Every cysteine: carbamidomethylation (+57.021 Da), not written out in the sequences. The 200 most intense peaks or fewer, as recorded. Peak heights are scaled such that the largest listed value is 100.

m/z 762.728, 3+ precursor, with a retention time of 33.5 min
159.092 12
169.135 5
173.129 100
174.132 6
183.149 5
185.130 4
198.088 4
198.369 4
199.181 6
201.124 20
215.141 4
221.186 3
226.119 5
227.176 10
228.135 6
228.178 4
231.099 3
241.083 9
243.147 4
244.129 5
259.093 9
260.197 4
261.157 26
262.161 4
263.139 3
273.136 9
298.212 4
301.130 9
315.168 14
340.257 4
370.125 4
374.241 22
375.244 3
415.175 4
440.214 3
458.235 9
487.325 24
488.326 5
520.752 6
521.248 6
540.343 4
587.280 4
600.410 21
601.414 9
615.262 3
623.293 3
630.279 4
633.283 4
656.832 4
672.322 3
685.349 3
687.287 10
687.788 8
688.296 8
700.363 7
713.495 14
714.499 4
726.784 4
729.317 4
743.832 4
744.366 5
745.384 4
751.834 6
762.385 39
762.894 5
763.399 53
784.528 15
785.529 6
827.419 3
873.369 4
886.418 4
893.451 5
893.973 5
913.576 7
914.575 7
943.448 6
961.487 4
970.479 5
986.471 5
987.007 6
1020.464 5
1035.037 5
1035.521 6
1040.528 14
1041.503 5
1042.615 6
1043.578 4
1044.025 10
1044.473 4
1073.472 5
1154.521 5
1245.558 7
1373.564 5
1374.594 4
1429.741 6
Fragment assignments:
- 261.16: y2
- 374.24: y3
- 487.33: y4
- 600.41: y5
- 713.50: y6
- 784.53: y7
- 913.58: y8
- 1042.62: y9
- 1429.74: y12
- 201.12: b2
- 315.17: b3
- 986.47: b8
- 751.83: b12++
- 243.15: y2-H2O
- 244.13: y2-NH3
- 173.13: a2
- 185.13: internal AI
- 199.18: internal II-CO
- 227.18: internal II
- 228.14: internal IN
- 231.10: internal EE-CO
- 241.08: internal EE-H2O
- 259.09: internal EE
- 273.14: internal NW-CO
- 298.21: internal AII
- 301.13: internal NW
- 340.26: internal IIL
- 415.18: internal NWN
- 159.09: imm(W)
- 174.13: a2 isotope
- 262.16: y2 isotope
- 375.24: y3 isotope
- 488.33: y4 isotope
- 601.41: y5 isotope
- 714.50: y6 isotope
- 785.53: y7 isotope
- 914.58: y8 isotope
Peptide candidates:
#1 SINWNNKEEEEEAIILLNK - high
Modifications: none
Molecular formula: C100H160N26O35
Cleavages seen: 12 of 18
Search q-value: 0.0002
Precursor neutral mass: 2285.162 Da
Residues the ladder does not order: S1-I2, W4-K7, N18-K19

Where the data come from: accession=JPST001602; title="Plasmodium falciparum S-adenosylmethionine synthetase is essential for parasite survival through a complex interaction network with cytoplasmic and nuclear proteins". Recorded for this sample: organism: Plasmodium falciparum; strain: NF54; extract: streptavidin pull-down of biotinylated proteins; method: nanoLC-MS/MS Orbitrap Exploris 480 DDA positive mode. For digestion, trypsin was used. Fragmented by HCD.